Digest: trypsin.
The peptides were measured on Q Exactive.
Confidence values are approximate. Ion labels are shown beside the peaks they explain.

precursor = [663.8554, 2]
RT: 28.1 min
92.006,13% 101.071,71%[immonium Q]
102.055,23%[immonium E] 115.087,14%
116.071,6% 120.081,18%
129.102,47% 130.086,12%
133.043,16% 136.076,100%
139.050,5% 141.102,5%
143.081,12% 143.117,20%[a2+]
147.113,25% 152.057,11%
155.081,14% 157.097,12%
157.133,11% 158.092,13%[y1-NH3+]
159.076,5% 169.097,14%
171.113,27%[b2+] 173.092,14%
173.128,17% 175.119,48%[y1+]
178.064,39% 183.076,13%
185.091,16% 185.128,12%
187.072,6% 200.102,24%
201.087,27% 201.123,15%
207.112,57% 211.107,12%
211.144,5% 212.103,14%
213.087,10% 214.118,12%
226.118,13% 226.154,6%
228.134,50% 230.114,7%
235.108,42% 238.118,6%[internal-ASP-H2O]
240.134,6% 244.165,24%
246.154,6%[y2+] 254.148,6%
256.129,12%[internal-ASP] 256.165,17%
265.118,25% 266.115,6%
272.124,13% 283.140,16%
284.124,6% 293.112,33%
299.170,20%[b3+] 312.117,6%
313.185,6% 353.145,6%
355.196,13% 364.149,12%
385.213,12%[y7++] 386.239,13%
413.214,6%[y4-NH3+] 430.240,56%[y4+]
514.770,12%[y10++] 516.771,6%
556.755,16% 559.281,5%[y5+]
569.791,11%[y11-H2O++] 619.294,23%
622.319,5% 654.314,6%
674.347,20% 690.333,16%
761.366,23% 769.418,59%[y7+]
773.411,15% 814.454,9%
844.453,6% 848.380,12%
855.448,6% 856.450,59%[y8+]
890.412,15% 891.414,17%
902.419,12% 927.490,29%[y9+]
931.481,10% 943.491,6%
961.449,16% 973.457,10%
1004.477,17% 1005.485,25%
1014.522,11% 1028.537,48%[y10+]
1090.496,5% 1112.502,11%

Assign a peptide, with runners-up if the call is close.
{"VAQTASPLEPSAR": "confident"}